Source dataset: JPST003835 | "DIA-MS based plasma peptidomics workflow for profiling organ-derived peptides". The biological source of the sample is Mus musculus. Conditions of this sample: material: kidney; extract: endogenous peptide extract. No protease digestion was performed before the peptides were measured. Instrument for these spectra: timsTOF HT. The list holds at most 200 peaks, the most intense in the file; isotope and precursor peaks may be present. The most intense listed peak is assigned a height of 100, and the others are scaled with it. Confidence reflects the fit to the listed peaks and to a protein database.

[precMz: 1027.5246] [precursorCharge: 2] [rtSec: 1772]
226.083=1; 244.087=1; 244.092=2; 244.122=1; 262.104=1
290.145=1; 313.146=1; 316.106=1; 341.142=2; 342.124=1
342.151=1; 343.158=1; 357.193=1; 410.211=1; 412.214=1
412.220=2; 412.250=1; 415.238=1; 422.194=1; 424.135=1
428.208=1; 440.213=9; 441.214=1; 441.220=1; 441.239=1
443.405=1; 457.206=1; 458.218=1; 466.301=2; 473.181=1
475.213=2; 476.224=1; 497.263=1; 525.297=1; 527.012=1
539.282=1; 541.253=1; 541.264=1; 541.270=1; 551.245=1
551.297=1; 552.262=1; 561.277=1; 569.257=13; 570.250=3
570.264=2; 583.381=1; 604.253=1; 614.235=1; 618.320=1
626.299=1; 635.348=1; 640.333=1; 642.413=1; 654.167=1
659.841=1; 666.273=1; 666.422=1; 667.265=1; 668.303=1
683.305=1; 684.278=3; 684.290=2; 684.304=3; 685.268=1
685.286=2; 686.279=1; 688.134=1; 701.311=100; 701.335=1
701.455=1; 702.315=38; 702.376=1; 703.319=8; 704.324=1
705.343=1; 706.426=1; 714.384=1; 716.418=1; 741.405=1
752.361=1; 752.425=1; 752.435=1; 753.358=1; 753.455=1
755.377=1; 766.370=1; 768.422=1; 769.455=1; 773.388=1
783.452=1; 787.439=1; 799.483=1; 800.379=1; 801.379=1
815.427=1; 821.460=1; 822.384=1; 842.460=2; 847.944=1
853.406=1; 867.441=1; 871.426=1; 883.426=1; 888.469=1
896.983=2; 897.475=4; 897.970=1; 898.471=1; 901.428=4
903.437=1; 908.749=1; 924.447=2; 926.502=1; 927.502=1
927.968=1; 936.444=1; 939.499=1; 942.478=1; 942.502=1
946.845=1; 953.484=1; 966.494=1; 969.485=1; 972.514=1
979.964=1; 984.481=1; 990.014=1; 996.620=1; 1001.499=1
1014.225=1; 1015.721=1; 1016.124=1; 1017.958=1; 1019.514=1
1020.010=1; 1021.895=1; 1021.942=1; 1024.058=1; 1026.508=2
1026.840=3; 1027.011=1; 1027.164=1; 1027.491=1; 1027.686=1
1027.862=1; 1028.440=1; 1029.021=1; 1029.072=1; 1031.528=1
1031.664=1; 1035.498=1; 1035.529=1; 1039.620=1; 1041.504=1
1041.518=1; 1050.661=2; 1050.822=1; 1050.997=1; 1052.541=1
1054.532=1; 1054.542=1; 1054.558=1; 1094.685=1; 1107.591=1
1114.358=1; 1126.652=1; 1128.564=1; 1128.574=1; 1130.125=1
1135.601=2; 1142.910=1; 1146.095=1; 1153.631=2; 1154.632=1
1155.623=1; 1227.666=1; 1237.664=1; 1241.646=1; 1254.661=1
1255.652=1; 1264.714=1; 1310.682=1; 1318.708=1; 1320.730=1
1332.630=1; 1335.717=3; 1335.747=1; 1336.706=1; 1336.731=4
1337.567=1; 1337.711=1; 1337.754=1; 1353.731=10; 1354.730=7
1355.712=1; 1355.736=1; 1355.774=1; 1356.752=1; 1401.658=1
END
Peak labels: 262.104 is y2, 475.213 is y4, 604.253 is y5, 701.311 is y6, 800.379 is y7, 901.428 is y8, 1128.564 is y10, 1401.658 is y13, 412.250 is b4, 752.435 is b8, 926.502 is b10, 1054.558 is b11, 1153.631 is b12, 1254.661 is b13, 1353.731 is b14, 244.092 is y2-H2O, 343.158 is y3-H2O, 457.206 is y4-H2O, 683.305 is y6-H2O, 684.278 is y6-NH3, 883.426 is y8-H2O, 635.348 is b7-H2O, 821.460 is b9-H2O, 1135.601 is b12-H2O, 1237.664 is b13-NH3, 1335.717 is b14-H2O, 1336.731 is b14-NH3, 440.213 is int. VPEN, 569.257 is int. PENVE, 441.214 is int. VPEN+i, 441.220 is int. VPEN+i, 570.264 is int. PENVE+i, 702.315 is y6+i, 703.319 is y6+2i, 704.324 is y6+3i, 801.379 is y7+i, 927.502 is b10+i, 1154.632 is b12+i, 1354.730 is b14+i, 1355.736 is b14+2i
Sequence: LAVQGPSVSSQVTVPENVEN
Confidence in the match: 0.90
Formula: C87H144N24O33
Calculated mass: 2053.0328 Da
Precursor error: +0.9 ppm
Share of listed intensity explained: 62%
Bond coverage: 11 of 19
Protein's organism: Mus musculus